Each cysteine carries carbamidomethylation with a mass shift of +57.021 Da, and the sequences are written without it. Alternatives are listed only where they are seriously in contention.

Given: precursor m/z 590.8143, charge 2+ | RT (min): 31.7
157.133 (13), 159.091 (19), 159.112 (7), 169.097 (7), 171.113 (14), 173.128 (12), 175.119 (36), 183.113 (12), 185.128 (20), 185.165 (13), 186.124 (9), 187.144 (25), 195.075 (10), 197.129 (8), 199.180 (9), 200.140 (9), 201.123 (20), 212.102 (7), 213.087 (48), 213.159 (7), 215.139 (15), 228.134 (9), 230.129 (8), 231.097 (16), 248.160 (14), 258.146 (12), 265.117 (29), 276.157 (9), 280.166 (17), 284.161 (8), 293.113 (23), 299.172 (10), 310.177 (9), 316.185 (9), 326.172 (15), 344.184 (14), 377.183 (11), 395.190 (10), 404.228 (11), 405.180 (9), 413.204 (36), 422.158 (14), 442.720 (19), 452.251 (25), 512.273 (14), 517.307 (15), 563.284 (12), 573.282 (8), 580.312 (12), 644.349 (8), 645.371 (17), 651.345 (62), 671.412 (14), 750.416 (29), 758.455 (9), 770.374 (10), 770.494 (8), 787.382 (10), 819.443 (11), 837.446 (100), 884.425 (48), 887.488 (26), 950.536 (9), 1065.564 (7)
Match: (ac)-STLSVAQGFTK
Estimated confidence: almost certain, 99%
Modified residues: acetylation on the N-terminus
Formula: C52H85N13O18
Calculated monoisotopic mass: 1179.6136 Da
Backbone bonds with an ion: 7 of 10
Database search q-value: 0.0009
Peak labels: b2-H2O 213.087; b2 231.097; y2 248.160; SVA internal 258.146; VAQ internal 299.172; a3 316.185; y6^2+ 326.172; b3 344.184; b4-H2O 413.204; y4 452.251; b5-H2O 512.273; y5-NH3 563.284; y5 580.312; y6 651.345; y7 750.416; y8-H2O 819.443; y8 837.446; y9 950.536

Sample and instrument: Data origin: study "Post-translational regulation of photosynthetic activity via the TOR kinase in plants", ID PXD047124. The sample was obtained from Nicotiana benthamiana. Recorded for this sample: material: leaf; treatment: biotin labelling; time: 2 h; extract: streptavidin enrichment of biotinylated proteins. Enzyme used for proteolysis: trypsin. Acquisition details: instrument Q Exactive, fragmentation HCD.